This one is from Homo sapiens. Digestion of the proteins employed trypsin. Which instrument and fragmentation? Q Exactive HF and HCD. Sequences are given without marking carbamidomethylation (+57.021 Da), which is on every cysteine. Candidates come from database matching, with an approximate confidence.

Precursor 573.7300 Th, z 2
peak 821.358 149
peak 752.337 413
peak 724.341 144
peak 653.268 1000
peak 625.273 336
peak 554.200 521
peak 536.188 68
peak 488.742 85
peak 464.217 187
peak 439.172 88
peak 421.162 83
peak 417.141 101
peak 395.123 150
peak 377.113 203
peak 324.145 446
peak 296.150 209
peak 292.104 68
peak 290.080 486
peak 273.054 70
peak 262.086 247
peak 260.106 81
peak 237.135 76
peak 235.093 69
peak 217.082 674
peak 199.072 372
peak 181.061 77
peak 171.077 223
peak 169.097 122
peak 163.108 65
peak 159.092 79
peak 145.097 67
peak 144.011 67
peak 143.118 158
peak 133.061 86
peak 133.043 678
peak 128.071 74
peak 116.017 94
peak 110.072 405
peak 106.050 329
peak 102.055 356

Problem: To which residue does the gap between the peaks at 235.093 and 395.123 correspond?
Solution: The residue mass of cysteine (C) with carbamidomethylation is 160.031, which matches the gap of 160.030.

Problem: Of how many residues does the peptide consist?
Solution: Number of residues: 9.

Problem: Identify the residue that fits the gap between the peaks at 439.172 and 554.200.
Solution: The match is aspartate (D): gap 115.028, residue mass 115.027.

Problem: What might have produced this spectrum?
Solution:
1. HWDDVVCES: 99%

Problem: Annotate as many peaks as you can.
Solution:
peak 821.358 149 ?
peak 752.337 413 b6
peak 724.341 144 a6
peak 653.268 1000 b5
peak 625.273 336 a5
peak 554.200 521 b4
peak 536.188 68 b4-H2O
peak 488.742 85 ?
peak 464.217 187 ?
peak 439.172 88 b3
peak 421.162 83 b3-H2O
peak 417.141 101 WDD internal
peak 395.123 150 y3
peak 377.113 203 y3-H2O
peak 324.145 446 b2
peak 296.150 209 a2
peak 292.104 68 ?
peak 290.080 486 CE internal
peak 273.054 70 ?
peak 262.086 247 CE-CO internal
peak 260.106 81 VC internal
peak 237.135 76 ?
peak 235.093 69 y2
peak 217.082 674 y2-H2O
peak 199.072 372 ?
peak 181.061 77 ?
peak 171.077 223 ?
peak 169.097 122 ?
peak 163.108 65 ?
peak 159.092 79 Imm-W
peak 145.097 67 ?
peak 144.011 67 ?
peak 143.118 158 ?
peak 133.061 86 ?
peak 133.043 678 Imm-C(cam)
peak 128.071 74 ?
peak 116.017 94 ?
peak 110.072 405 Imm-H
peak 106.050 329 y1
peak 102.055 356 Imm-E

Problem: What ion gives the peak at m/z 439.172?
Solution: That's b3 at m/z 439.172, in other words the first 3 residues (HWD), charge 1+.

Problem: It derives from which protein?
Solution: Laminin subunit beta-2 (LAMB2, P55268), residues 196 to 204.